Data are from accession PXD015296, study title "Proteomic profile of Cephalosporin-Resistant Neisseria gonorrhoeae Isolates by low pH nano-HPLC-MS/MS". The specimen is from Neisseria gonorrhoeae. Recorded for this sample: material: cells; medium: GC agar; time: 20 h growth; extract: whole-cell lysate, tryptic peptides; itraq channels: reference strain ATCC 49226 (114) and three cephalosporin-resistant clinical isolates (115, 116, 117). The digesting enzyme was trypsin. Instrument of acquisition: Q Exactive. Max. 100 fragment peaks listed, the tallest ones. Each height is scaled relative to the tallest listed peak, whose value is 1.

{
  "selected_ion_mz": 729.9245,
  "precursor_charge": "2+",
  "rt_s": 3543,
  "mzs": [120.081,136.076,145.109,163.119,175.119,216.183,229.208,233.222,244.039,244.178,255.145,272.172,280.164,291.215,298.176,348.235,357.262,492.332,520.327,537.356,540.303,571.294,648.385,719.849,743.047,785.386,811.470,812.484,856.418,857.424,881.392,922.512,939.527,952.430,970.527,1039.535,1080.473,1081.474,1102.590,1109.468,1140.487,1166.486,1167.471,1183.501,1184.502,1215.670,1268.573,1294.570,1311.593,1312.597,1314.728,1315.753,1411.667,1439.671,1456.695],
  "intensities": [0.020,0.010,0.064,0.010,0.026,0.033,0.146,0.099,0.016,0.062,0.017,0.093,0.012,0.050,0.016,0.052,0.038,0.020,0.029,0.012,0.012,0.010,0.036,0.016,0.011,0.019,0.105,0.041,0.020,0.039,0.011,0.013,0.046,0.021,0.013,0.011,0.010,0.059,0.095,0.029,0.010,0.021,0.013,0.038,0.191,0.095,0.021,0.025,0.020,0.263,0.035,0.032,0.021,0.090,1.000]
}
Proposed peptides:
1. (itraq4)-VIYQPVTIEPR (prob. 99%)
Chemical formula: C65[13C]3H111N16[15N]O18 | Precursor error: -1.3 ppm | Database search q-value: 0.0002 | Protein: NADH-quinone oxidoreductase subunit C (nuoC, Q5F617) | Residues the ladder does not order: P5-E9
Marked peaks: 136.076 is imm. Y; 145.109 is whole tag; 175.119 is y1; 216.183 is a1; 244.178 is b1; 255.145 is y2-NH3; 272.172 is y2; 280.164 is PVT-H2O internal; 298.176 is PVT internal; 357.262 is b2; 492.332 is a3; 520.327 is b3; 540.303 is PVTIE internal; 648.385 is b4; 811.470 is y7; 939.527 is y8; 1102.590 is y9; 1215.670 is y10